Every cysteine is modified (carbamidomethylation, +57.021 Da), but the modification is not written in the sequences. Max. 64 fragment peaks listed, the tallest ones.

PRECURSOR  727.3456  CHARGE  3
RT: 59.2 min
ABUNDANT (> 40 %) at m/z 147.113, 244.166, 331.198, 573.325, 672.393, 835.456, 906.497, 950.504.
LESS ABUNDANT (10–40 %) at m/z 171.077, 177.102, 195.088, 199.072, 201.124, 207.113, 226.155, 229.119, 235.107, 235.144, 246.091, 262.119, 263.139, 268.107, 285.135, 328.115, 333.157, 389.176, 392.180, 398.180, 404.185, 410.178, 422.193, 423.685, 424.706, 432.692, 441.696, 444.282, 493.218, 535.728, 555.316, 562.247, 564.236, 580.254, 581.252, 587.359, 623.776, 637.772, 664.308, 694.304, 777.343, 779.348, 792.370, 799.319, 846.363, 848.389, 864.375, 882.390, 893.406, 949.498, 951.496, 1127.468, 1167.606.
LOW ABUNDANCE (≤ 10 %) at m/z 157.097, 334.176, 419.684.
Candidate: FHHGTNTSMGGFAYVEISPK (confidence 99%)
Modifications: none | Calculated mass: 2179.0157 Da | Bonds covered: 16 of 19 | Source protein: Tartrate-resistant acid phosphatase type 5 (ACP5, F6WFF6) | Residues: 281-300 | Protein's organism: Equus caballus | Neutral mass: 2179.015 Da
Peak annotations:
* 147.113 = y1
* 157.097 = y3-H2O++
* 195.088 = internal HG
* 201.124 = internal IS
* 207.113 = internal AY-CO
* 226.155 = y2-H2O
* 229.119 = internal VE
* 235.107 = internal AY
* 235.144 = internal YV-CO
* 244.166 = y2
* 246.091 = internal MGG
* 262.119 = internal GGF
* 263.139 = internal YV
* 285.135 = b2
* 331.198 = y3
* 333.157 = internal GGFA
* 334.176 = internal AYV
* 389.176 = b7-H2O++
* 392.180 = internal YVE
* 398.180 = b7++
* 404.185 = b3-H2O
* 410.178 = internal HGTN
* 422.193 = b3
* 432.692 = b8-H2O++
* 441.696 = b8++
* 444.282 = y4
* 535.728 = b10++
* 555.316 = y5-H2O
* 562.247 = b5-H2O
* 564.236 = b11++
* 573.325 = y5
* 637.772 = b12++
* 672.393 = y6
* 694.304 = b6
* 777.343 = b7-H2O
* 792.370 = y15-NH3++
* 835.456 = y7
* 864.375 = b8-H2O
* 882.390 = b8
* 906.497 = y8
* 1127.468 = b11
* 1167.606 = y11

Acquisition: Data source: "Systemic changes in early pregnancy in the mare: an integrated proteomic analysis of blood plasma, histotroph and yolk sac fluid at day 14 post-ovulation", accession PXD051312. Sample source (organism): Equus caballus. The sample was digested using trypsin. Ion dissociation was performed by HCD.